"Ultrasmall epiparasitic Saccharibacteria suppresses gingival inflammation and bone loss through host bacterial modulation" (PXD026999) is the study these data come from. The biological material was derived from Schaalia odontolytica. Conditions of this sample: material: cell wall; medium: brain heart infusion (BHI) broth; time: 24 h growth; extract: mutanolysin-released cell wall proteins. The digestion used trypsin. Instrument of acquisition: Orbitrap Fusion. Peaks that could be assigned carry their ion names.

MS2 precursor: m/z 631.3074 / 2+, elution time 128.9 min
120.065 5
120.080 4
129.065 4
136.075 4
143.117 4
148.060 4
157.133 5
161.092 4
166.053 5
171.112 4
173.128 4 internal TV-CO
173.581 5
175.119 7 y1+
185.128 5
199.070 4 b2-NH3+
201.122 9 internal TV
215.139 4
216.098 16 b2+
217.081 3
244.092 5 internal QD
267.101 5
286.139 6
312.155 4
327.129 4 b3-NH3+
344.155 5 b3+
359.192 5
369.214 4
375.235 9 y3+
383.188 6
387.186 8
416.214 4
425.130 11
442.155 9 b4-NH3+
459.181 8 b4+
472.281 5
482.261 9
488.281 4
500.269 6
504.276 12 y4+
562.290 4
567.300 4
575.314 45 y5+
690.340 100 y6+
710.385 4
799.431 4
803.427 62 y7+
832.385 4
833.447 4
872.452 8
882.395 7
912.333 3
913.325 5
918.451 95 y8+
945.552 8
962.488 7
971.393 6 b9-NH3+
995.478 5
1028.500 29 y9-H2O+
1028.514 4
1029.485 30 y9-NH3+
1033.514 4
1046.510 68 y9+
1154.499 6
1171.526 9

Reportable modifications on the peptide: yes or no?
No, there is none to report.

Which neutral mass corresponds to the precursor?
With 1.00728 as the proton mass, (m/z − 1.00728) × 2 = 1260.600 Da.

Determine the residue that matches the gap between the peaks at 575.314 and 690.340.
Gap 115.026: aspartate (D), residue mass 115.027.

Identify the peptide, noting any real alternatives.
{"TNQDIDAETVR": "near certain, 99%"}

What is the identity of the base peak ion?
Ion: y6+. m/z: 690.340. Corresponds to the last 6 residues (DAETVR), charge 1+.

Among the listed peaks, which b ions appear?
b2, b3 and b4.

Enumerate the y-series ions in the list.
y1, y3, y4, y5, y6, y7, y8 and y9.